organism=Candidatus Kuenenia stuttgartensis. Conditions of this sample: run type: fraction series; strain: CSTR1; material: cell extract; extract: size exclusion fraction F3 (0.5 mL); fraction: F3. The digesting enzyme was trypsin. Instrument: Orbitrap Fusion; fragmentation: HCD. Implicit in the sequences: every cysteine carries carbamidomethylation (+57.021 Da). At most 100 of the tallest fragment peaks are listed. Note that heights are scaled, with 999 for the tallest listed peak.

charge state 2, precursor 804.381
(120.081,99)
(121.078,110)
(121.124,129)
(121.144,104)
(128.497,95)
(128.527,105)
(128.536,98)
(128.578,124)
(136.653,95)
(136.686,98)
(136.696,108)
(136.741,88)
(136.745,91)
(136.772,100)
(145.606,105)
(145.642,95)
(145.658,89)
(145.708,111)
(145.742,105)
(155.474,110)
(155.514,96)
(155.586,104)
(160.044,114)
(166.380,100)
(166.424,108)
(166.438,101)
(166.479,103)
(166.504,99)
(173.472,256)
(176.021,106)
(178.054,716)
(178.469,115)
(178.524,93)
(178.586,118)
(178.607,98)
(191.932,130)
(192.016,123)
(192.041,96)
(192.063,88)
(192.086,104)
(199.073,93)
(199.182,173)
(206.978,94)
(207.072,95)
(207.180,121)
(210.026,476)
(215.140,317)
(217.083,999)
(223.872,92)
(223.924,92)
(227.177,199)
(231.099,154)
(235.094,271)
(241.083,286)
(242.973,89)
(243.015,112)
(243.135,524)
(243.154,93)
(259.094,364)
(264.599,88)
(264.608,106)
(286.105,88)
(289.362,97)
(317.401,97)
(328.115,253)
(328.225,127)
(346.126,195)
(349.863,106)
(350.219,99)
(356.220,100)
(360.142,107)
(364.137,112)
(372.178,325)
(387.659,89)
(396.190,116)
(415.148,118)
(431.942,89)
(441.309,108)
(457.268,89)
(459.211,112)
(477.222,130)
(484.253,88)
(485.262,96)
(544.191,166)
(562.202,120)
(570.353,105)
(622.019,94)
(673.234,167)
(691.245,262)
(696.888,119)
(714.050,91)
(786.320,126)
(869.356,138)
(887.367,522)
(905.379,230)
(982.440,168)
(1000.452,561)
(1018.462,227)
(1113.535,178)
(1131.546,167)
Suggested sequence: SDTEEELTLILEES
Assignment confidence: 99%
Modifications: none | Molecular formula: C67H110N14O31 | Intensity explained: 36% | Bonds covered: 7 of 13 | Protein match: Hypothetical (Diheme) protein (KsCSTR_07890, Q1PZE6) | Position in protein: 255-268 | Measured neutral mass: 1606.747 Da | Order not shown by the fragments: S1-E5, L7-T8, E13-S14
Peak identities:
  217.083 y2-H2O
  235.094 y2
  286.105 b3-H2O
  328.225 internal LTL
  346.126 y3-H2O
  356.220 internal ILE
  360.142 internal TEE
  364.137 y3
  372.178 internal EEL
  415.148 b4-H2O
  441.309 internal LTLI
  457.268 internal ELTL
  459.211 y4-H2O
  477.222 y4
  485.262 internal ILEE
  544.191 b5-H2O
  562.202 b5
  673.234 b6-H2O
  691.245 b6
  786.320 b7-H2O
  887.367 b8-H2O
  905.379 b8
  1000.452 b9-H2O
  1018.462 b9
  1113.535 b10-H2O
  1131.546 b10